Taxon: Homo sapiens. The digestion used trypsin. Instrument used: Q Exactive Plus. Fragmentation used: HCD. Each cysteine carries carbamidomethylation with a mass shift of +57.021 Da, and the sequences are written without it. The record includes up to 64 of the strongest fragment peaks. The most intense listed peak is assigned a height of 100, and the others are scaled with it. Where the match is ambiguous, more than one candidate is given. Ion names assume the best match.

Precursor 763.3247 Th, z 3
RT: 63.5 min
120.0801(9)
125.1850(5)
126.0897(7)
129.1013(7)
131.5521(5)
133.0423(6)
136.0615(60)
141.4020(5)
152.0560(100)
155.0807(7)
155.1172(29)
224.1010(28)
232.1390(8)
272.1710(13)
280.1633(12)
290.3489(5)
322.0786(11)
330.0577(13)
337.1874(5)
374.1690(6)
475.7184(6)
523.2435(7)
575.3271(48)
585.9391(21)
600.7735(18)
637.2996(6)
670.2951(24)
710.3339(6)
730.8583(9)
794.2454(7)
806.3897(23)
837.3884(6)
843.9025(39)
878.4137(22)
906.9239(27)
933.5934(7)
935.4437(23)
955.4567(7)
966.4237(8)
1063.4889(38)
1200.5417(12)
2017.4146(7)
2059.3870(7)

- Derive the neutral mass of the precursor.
  Taking the proton mass 1.00728 off the m/z and then multiplying by 3 gives 2286.952 Da.

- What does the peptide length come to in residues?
  The peptide is 19 residues long.

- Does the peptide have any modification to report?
  Yes, the peptide has phosphorylation on S1 and phosphorylation on S5.

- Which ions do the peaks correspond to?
  232.1390 [y(2)], 575.3271 [y(5)], 806.3897 [y(7)], 935.4437 [y(8)], 1063.4889 [y(9)], 1200.5417 [y(10)], 600.7735 [y(10)²⁺], 730.8583 [y(12)²⁺], 843.9025 [y(14)²⁺], 523.2435 [y(9)-H2O²⁺], 878.4137 [y(15)-H3PO4²⁺], 906.9239 [y(16)-H3PO4²⁺], 955.4567 [y(17)-H3PO4²⁺], 280.1633 [b(3)-H3PO4], 337.1874 [b(4)-H3PO4], 155.0807 [int(PG)], 322.0786 [int(PGS(+79.97))], 374.1690 [int(PEF)], 120.0801 [imm F], 133.0423 [imm C(cam)]

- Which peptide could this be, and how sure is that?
    S(+79.97)LPGS(+79.97)PEFLHQEACPFVGR | confident

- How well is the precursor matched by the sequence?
  The theoretical value, m/z 763.3251, yields a relative error of -0.5 ppm.

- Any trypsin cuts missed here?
  Missed cleavages: none.